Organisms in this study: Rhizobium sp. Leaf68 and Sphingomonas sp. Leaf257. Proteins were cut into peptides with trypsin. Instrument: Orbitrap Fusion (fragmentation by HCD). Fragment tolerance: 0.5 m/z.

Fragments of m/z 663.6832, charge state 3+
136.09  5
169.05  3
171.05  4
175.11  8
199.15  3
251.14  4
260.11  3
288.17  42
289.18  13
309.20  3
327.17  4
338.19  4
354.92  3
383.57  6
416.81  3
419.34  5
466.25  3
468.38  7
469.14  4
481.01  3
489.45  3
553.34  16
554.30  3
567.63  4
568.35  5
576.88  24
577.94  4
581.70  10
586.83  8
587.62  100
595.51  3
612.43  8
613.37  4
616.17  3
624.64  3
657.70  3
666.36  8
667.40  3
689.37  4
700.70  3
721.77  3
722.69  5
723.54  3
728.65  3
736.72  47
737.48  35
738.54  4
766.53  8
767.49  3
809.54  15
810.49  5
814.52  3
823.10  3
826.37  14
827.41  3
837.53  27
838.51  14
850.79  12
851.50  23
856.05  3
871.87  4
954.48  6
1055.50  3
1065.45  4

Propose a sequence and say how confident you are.
ALRGLTPGAPTQC[Carbamidomethyl]ISQYR
ID confidence: 99%
Also possible: none found

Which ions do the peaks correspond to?
  175.11 y1
  338.19 y2
  466.25 y3
  553.34 y4
  666.36 y5
  826.37 y6
  954.48 y7
  1055.50 y8
  576.88 y9²⁺
  689.37 y12²⁺
  766.53 b8
  837.53 b9
  419.34 b9²⁺
  612.43 b6 or y10²⁺
  809.54 a9 or y6-NH3
  136.09 immonium Y
  554.30 y4+i
  667.40 y5+i
  767.49 b8+i
  827.41 y6+i
  838.51 b9+i

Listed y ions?
y1, y2, y3, y4, y5, y6, y7, y8, y9 and y12.

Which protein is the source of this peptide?
Lipoprotein (N4G62_02485, A0ABU5LLS9, Sphingomonas sanguinis), residues 44 to 61.

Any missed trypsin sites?
1 in total, after R3.

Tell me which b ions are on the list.
b8 and b9.